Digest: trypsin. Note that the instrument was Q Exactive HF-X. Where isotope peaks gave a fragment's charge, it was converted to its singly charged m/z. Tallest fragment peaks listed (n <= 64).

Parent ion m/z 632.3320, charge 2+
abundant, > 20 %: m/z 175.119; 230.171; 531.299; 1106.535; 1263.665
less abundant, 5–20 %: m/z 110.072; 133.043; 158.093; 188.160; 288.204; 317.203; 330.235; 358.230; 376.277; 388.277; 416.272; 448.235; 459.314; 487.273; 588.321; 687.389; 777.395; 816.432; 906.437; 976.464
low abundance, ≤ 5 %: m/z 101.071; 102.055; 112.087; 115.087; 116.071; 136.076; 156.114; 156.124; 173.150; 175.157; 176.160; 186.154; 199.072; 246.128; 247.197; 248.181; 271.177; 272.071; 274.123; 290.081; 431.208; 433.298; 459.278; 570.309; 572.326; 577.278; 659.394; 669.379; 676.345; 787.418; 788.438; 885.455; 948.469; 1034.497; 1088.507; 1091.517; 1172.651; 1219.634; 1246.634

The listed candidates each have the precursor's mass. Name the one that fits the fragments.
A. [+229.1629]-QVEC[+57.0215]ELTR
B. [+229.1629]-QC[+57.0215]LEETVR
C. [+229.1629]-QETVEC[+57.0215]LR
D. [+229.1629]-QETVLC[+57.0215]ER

Option C, [+229.1629]-QETVEC[+57.0215]LR. Counting the matched b and y ions gives 3 for A, 3 for B, 13 for C and 9 for D.

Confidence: very high
Ions assigned:
ion	m/z
Q immonium	101.071
E immonium	102.055
R-NH3 immonium	112.087
C(cam) immonium	133.043
y1-NH3	158.093
y1	175.119
intact tag	230.171
y2-NH3	271.177
y2	288.204
a1	330.235
b1	358.230
y3-NH3	431.208
y3	448.235
a2	459.278
b2	487.273
b3-H2O	570.309
y4	577.278
b3	588.321
a4	659.394
b4-H2O	669.379
y5	676.345
b4	687.389
y6	777.395
a5	788.438
b5	816.432
y7	906.437
a6	948.469
b6	976.464
parent	1263.665